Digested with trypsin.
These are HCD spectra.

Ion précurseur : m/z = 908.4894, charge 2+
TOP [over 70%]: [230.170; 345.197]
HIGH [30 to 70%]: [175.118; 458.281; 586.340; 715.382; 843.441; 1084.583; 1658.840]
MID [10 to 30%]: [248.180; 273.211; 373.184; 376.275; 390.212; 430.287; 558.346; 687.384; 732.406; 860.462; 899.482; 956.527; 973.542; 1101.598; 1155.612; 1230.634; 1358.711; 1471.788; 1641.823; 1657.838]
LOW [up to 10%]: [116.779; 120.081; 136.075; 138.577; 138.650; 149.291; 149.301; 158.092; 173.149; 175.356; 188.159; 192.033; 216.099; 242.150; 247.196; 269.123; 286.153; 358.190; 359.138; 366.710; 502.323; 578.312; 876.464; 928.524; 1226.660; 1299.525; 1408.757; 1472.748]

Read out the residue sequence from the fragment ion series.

Precursor neutral mass is 1814.964 Da (m/z 908.4894, charge state 2+).

Beginning at water plus a proton (19.018), read the y ions from the C-terminus:
y1 175.118: +156.100 = R
y3 390.212: +215.094 = a gap that could be N + T, or Q + S
y(n) 732.406: +342.194 = a gap that could be R + W
y(n) 860.462: +128.056 = Q
y(n) 973.542: +113.080 = L/I
y(n) 1101.598: +128.056 = Q
y(n) 1230.634: +129.036 = E
y(n) 1358.711: +128.077 = Q
y(n) 1471.788: +113.077 = L/I
From the final y ion to the whole peptide (MH+): 344.18 = D with the terminal +229.16

b series, N-terminal residue first, counted from a proton (1.007):
b1 345.197: +344.190 = D with the terminal +229.16
b2 458.281: +113.084 = L/I
b3 586.340: +128.059 = Q
b4 715.382: +129.042 = E
b5 843.441: +128.059 = Q
b6 956.527: +113.086 = L/I
b7 1084.583: +128.056 = Q
b8 1155.612: +71.029 = A
b9 1226.660: +71.048 = A

Joining the ladders at b 1226.660 and y 390.212: 200.11 = a gap that could be L/I + S, or T + V

That gives [+229.1629]-DLQEQLQAA{200.11}{215.094}R; these steps do not settle the rest. Mass does not tell L from I, so L stands for either.

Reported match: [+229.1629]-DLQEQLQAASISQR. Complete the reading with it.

SI weighs 200.116, for the gap of 200.11.
SQ weighs 215.091, for the gap of 215.094.
The peptide's calculated mass is 1814.969 Da.

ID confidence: secure, 99%
Annotated peaks: y1-NH3+ at 158.09 | y1+ at 175.12 | int SQ at 216.10 | tag ion at 230.17 | int LQ at 242.15 | y2-NH3+ at 286.15 | b1+ at 345.20 | y7-NH3++ at 358.19 | y7++ at 366.71 | y3-NH3+ at 373.18 | y3+ at 390.21 | a2+ at 430.29 | b2+ at 458.28 | a3+ at 558.35 | b3+ at 586.34 | a4+ at 687.38 | b4+ at 715.38 | y7+ at 732.41 | b5+ at 843.44 | y8+ at 860.46 | prec-H2O++ at 899.48 | a6+ at 928.52 | b6+ at 956.53 | y9+ at 973.54 | b7+ at 1084.58 | y10+ at 1101.60 | b8+ at 1155.61 | b9+ at 1226.66 | y11+ at 1230.63 | y12+ at 1358.71 | b11-H2O+ at 1408.76 | y13+ at 1471.79